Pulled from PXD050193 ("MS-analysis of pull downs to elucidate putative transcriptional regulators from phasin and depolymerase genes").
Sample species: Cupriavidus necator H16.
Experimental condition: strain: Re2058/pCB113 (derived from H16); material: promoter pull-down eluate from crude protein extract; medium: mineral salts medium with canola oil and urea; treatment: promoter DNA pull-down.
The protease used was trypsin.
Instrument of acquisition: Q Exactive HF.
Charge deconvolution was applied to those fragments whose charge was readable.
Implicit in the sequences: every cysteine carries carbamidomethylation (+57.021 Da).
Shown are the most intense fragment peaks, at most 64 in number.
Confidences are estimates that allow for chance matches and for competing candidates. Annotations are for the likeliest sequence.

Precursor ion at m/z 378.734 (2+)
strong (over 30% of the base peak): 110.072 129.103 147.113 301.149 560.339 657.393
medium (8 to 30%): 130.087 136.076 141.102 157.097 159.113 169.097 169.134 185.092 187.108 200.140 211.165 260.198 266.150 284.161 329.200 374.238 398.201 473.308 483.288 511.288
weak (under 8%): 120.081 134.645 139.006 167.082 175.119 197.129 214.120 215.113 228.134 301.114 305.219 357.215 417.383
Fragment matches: y1 147.113; y2 260.198; y3 374.238; y4 473.308; y5 560.339; y6 657.393; y6^2+ 329.200; b2 197.129; b3 284.161; y1-H2O 129.103; y1-NH3 130.087; y3-NH3 357.215; b3-H2O 266.150; a2 169.134; int PS-CO 157.097; int SV-CO 159.113; int PS-H2O 167.082; int SV-H2O 169.097; int PS 185.092; int SV 187.108; int NL-CO 200.140; int VN 214.120; int NL 228.134; int SVN 301.149; int PSVN 398.201; int PSVNL 511.288
Best candidate: VPSVNLK, 0.99
PTMs: none
Matched intensity: 80%
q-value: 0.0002
Species: Cupriavidus necator
Neutral mass: 755.453 Da